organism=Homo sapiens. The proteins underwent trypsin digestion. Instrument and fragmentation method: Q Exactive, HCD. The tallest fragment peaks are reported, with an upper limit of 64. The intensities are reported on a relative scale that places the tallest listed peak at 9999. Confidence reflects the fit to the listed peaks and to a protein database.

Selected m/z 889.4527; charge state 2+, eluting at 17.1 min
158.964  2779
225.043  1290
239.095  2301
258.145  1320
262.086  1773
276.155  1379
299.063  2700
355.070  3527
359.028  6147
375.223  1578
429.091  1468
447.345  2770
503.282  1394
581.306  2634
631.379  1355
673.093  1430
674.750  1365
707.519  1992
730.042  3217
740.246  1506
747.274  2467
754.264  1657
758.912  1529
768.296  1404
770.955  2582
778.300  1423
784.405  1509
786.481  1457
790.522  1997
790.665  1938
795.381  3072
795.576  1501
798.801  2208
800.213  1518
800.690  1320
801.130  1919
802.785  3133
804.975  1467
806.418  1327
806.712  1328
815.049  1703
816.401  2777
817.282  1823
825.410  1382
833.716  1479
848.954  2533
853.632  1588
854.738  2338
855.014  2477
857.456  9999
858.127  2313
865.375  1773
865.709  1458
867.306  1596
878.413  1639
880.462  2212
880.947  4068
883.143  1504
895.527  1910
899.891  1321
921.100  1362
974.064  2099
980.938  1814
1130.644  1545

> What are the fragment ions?
276.16 [y2], 375.22 [y3], 503.28 [y4], 631.38 [y5], 1130.64 [y9], 758.91 [y12 2+], 262.09 [b2], 816.40 [b13 2+], 258.15 [y2-H2O], 857.46 [precursor-CH4SO 2+], 880.95 [precursor-NH3 2+]

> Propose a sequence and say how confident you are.
M(+15.99)NEEKEELKKQVEK
Match confidence: confident, 99%
Next best: none found

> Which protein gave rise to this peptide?
TNFAIP3-interacting protein 1 (TNIP1, Q15025), residues 483 to 496.

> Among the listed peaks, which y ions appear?
y2, y3, y4, y5, y9 and y12.

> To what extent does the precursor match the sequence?
The calculated m/z equals 889.4537; accordingly, the error equals -1.1 ppm.